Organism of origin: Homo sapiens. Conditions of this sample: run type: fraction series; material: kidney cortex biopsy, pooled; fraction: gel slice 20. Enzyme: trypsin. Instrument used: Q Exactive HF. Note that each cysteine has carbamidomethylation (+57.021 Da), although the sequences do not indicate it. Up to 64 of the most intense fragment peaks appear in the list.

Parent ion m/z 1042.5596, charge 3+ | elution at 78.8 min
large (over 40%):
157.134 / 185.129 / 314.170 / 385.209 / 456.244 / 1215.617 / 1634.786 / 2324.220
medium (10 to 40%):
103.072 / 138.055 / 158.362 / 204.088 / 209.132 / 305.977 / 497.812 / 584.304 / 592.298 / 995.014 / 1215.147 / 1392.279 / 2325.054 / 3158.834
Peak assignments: y5+ (592.298); y14+ (1634.786); y17++ (995.014); y21++ (1215.147); b2+ (185.129); b3+ (314.170); b4+ (385.209); b5+ (456.244); b6+ (584.304); a2+ (157.134)
Rank 1: ALEAAQIIIDVLQLPMSKEELVEESQTK
Match confidence: 90%
Other possibilities: -
Formula: C137H233N33O47S; Theoretical neutral mass: 3124.6577 Da; Precursor mass error: -0.2 ppm; Backbone bonds with an ion: 9 of 27; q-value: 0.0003; Source protein: Pseudouridine-5'-phosphatase (PUDP, Q08623); Residues: 54-81